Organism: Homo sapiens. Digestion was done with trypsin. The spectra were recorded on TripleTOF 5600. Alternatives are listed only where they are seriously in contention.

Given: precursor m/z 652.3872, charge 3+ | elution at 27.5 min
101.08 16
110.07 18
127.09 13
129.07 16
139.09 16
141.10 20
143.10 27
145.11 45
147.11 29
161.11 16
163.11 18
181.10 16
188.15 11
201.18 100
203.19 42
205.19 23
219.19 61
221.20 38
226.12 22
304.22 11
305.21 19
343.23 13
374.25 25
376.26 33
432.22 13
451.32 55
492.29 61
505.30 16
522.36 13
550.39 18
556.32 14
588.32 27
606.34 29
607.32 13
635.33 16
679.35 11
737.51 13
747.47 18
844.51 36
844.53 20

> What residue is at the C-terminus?
Lysine, K.

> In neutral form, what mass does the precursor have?
The m/z less the proton mass (1.00728), all multiplied by 3, is 1954.140 Da.

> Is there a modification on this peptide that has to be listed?
Yes, the peptide bears an iTRAQ 8-plex tag on the N-terminus, an iTRAQ 8-plex tag on K1 and an iTRAQ 8-plex tag on K9.

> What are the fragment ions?
* 305.21 = tag ion
* 451.32 = y1+
* 492.29 = b3++
* 522.36 = y2+
* 556.32 = b4++
* 737.51 = b1+
* 747.47 = y4+
* 844.51 = y5+

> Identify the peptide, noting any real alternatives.
(+304.21)-K(+304.21)MDQPPQAK(+304.21), probability 99%

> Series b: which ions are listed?
b1, b3 and b4.

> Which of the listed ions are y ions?
y1, y2, y4 and y5.

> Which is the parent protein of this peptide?
Heat shock 70 kDa protein 4 (HSPA4, P34932), residues 560 to 568.